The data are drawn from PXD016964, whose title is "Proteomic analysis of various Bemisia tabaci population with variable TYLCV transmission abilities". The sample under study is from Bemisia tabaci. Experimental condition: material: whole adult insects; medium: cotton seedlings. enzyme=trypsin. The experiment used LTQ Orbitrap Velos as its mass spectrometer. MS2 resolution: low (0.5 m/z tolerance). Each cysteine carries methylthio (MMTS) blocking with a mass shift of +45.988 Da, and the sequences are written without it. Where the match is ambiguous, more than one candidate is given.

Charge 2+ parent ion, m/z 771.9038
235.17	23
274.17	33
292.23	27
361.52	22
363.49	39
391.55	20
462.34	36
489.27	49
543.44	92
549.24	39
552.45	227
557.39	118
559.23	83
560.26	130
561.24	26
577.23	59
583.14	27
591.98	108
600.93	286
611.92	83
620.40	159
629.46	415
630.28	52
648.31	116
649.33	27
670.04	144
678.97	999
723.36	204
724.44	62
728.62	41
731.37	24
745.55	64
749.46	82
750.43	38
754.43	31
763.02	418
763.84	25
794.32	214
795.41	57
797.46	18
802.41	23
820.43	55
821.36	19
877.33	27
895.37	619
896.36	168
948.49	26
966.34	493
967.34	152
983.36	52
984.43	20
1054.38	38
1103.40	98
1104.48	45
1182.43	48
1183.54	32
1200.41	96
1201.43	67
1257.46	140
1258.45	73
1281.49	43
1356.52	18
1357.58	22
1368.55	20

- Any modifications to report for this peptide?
  No modification to report.

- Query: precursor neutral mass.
  Applying (m/z − 1.00728) × 2 yields 1541.793 Da.

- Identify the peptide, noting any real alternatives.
  SVVGPHATAYAQVSR
Confidence: confident, 99%

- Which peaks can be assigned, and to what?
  {"678.97": "y13++", "895.37": "y8", "966.34": "y9", "763.02": "prec-H2O++", "629.46": "y12++", "600.93": "y11++", "552.45": "y10++", "794.32": "y7", "723.36": "y6", "896.36": "y8 13C", "620.40": "y12-H2O++ or a7", "967.34": "y9 13C", "670.04": "y13-H2O++", "1257.46": "y12", "560.26": "y5", "648.31": "b7", "591.98": "b12++ or y11-H2O++", "1103.40": "y10", "1200.41": "y11", "559.23": "b6-H2O", "749.46": "b8", "1258.45": "y12 13C", "1201.43": "y11 13C", "724.44": "y6 13C", "577.23": "b6", "795.41": "y7 13C", "820.43": "b9", "983.36": "b10", "489.27": "y4", "1104.48": "y10 13C", "1281.49": "b13", "549.24": "a6", "750.43": "b8 13C", "1054.38": "b11", "877.33": "y8-H2O", "649.33": "b7 13C", "948.49": "y9-H2O", "561.24": "y5 13C", "731.37": "b8-H2O", "802.41": "b9-H2O", "1368.55": "b14", "984.43": "b10 13C", "821.36": "b9 13C", "1356.52": "y13"}